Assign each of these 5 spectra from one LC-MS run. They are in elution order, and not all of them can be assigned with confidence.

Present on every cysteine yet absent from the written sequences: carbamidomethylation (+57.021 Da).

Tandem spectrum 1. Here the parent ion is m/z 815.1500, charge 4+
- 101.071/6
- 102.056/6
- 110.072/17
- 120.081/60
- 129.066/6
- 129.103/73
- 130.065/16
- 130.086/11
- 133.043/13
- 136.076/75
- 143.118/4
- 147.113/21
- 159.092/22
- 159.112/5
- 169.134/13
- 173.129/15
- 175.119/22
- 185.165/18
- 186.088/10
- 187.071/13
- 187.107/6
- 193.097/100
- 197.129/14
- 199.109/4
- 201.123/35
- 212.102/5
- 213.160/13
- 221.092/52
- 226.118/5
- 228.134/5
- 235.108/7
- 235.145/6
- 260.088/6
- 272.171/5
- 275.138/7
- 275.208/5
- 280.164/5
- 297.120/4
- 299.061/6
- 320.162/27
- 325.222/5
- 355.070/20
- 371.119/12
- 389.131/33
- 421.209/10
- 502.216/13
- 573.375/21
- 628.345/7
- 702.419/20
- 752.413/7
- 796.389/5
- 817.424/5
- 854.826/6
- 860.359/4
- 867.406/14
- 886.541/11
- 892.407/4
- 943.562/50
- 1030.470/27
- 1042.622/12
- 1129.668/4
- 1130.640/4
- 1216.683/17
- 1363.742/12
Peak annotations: 101.07 immonium Q, 102.06 immonium E, 120.08 immonium F, 129.07 int GA, 129.10 y(1)-18, 130.09 y(1)-17, 133.04 immonium C(cam), 136.08 immonium Y, 147.11 y(1), 159.09 immonium W, 159.11 int SV-28, 169.13 int PV-28, 173.13 int VT-28, 186.09 int QG, 187.07 int EG, 187.11 int SV, 193.10 a(2), 197.13 int PV, 199.11 int TP, 201.12 int VT, 221.09 b(2), 228.13 int VGA, 235.11 int FS, 275.21 y(2), 320.16 b(3), 325.22 int PVK, 421.21 b(4), 573.38 y(5), 702.42 y(6), 886.54 y(8), 943.56 y(9), 1042.62 y(10), 1129.67 y(11), 1216.68 y(12), 1363.74 y(13)
Candidates, best first:
#1 GYVTPVKN[Deamidated]QGQCGSCWAFSSVGALEGQLKK (prob. 40%)
#2 GYVTPVKNQGQ[Deamidated]CGSCWAFSSVGALEGQLKK (prob. 20%)
#3 GYVTPVKNQ[Deamidated]GQCGSCWAFSSVGALEGQLKK (prob. 20%)
#4 GYVTPVKNQGQCGSCWAFSSVGALEGQLKK picked at isotope +1 (prob. 5%)
Protein: Cathepsin K (CTSK, P43235)

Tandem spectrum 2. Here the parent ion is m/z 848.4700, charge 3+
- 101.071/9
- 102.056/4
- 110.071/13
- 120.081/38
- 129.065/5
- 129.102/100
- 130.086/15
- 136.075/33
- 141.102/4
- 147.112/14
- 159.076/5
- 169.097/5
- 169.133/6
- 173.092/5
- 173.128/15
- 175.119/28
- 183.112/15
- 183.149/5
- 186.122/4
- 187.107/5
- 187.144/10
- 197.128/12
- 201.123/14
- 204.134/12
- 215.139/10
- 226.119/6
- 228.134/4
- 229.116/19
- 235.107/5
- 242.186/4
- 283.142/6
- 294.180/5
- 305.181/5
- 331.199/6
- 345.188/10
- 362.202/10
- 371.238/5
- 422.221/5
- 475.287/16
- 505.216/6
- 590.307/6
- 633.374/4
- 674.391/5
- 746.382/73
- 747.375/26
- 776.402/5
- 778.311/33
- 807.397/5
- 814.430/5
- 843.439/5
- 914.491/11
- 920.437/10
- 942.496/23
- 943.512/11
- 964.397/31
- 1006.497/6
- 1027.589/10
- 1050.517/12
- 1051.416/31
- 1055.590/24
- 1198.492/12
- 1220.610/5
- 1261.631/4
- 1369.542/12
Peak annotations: 101.07 immonium Q, 129.10 y(1)-18, 130.09 y(1)-17, 136.08 immonium Y, 147.11 y(1), 173.09 y(4)-17(2+), 186.12 b(3)(2+), 187.11 y(2)-17, 187.14 a(2), 197.13 b(2)-18, 204.13 y(2), 215.14 b(2), 305.18 y(3), 362.20 y(4), 371.24 b(3), 422.22 b(7)(2+), 475.29 y(5), 590.31 y(6), 746.38 b(6), 814.43 y(8)-17, 843.44 b(7), 942.50 b(8), 1027.59 a(9), 1055.59 b(9)
Candidates, best first:
#1 TIRYPDPVIKVNDTVQIDLGTGK picked at isotope +1 (prob. 85%)
Matched intensity: 48%; Cleavages seen: 12 of 22; Protein: Small ribosomal subunit protein eS4, Y isoform 1 (RPS4Y1, P22090)

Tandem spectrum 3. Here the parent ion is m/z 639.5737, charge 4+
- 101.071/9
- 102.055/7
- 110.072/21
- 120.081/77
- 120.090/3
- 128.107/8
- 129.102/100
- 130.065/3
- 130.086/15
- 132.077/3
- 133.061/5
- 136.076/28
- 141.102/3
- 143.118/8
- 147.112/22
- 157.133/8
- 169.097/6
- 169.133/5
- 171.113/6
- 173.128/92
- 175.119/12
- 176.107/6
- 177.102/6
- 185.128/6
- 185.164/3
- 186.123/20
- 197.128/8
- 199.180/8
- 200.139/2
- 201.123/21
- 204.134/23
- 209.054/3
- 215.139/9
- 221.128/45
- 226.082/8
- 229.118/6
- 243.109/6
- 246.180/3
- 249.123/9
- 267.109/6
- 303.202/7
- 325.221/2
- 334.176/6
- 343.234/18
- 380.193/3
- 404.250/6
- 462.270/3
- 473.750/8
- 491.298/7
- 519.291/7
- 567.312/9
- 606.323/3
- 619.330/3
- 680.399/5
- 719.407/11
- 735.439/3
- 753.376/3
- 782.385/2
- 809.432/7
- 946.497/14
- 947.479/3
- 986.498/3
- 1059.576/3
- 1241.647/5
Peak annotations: 102.06 immonium E, 110.07 immonium H, 129.10 y(1)-18, 130.09 y(1)-17, 136.08 immonium Y, 147.11 y(1), 173.13 a(2), 186.12 y(2)-18, 201.12 b(2), 204.13 y(2), 303.20 y(3), 334.18 int YGI, 380.19 int IHE, 404.25 y(4), 462.27 int LGKY, 473.75 y(8)(2+), 567.31 y(5), 606.32 b(6), 680.40 y(6), 719.41 b(7), 782.39 y(13)(2+), 809.43 y(7), 946.50 y(8), 1059.58 y(9)
Candidates, best first:
#1 SLGKYGIICM[Oxidation]EDLIHEIYTVGK (prob. 90%)
Matched intensity: 56%; Cleavages seen: 13 of 21; Protein: Large ribosomal subunit protein uL30 (RPL7, P18124)

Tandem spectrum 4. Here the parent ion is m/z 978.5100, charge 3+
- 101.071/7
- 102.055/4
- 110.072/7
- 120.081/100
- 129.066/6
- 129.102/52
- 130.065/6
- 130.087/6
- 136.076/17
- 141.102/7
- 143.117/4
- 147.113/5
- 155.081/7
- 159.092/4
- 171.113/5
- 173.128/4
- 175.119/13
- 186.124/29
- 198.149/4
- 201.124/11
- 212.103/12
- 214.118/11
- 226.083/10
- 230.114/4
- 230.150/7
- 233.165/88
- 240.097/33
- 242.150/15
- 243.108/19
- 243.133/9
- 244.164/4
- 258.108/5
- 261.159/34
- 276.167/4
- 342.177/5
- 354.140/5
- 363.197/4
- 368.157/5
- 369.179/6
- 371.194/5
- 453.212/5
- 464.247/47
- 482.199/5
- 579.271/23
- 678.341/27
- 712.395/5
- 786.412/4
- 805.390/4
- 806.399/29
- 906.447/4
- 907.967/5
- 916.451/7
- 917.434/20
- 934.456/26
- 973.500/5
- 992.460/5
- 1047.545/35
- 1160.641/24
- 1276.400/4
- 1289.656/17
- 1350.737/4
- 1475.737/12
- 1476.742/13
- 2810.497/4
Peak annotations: 101.07 immonium Q, 102.06 immonium E, 120.08 immonium F, 159.09 immonium W, 175.12 y(1), 212.10 int QT-18, 230.11 int QT, 230.15 int TK, 233.17 a(2), 240.10 int EQ-18, 242.15 int LQ, 243.11 int QN, 243.13 int LE, 258.11 int EQ, 261.16 b(2), 276.17 y(2), 342.18 int NQV, 363.20 y(3), 371.19 int LEQ, 464.25 y(4), 579.27 y(5), 678.34 y(6), 806.40 y(7), 907.97 y(15)-18(2+), 916.45 y(8)-18, 917.43 y(8)-17, 934.46 y(8), 1047.55 y(9), 1160.64 y(10), 1289.66 y(11), 1475.74 y(12), 1476.74 y(12) M+1
Candidates, best first:
#1 FLEQQNQVLQTKWELLQQVDTSTR picked at isotope +1 (prob. 75%)

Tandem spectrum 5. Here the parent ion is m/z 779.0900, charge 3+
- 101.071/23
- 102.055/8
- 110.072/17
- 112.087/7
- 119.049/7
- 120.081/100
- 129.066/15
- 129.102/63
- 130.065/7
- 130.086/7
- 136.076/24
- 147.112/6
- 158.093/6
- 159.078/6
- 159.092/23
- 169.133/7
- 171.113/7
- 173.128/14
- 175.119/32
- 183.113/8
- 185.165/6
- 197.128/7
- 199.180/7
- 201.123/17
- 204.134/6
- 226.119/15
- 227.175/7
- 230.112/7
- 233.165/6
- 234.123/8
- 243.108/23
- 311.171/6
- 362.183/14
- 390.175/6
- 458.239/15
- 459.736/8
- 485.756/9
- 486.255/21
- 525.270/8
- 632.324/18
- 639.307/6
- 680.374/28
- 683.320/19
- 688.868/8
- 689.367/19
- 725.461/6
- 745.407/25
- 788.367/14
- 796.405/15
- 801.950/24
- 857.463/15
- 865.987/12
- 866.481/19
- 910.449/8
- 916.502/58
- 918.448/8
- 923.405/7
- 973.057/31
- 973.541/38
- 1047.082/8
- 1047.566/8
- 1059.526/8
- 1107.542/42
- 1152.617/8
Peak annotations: 101.07 a(2), 112.09 immonium R-17, 120.08 immonium F, 129.07 b(2), 158.09 y(1)-17, 159.08 int AS, 175.12 y(1), 199.18 int IL-28, 226.12 int PGA, 227.18 int IL, 230.11 int TQ, 243.11 b(3), 362.18 a(4), 390.18 b(4), 632.32 y(12)(2+), 680.37 y(6), 688.87 y(13)(2+), 689.37 y(13)(2+) M+1, 745.41 y(14)(2+), 801.95 y(15)(2+), 857.46 y(16)-17(2+), 865.99 y(16)(2+), 916.50 y(17)(2+), 973.06 y(18)(2+), 1107.54 y(11)
Candidates, best first:
#1 GANFLTQILLRPGASDLTGSFR picked at isotope +1 (prob. 90%)
Matched intensity: 53%; Cleavages seen: 12 of 21; Protein: Dolichol-phosphate mannosyltransferase subunit 1 (DPM1, O60762)

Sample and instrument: The sample under study is from Homo sapiens. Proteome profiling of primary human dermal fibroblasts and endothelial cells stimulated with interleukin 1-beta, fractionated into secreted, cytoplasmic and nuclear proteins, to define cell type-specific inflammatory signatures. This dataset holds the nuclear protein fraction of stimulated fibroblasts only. Recorded for this sample: material: fibroblast cells; treatment: interleukin 1-beta; extract: nuclear protein fraction; method: data-dependent LC-MS/MS, Q Exactive, label-free. Proteolytic enzyme: trypsin. Fragmentation | HCD.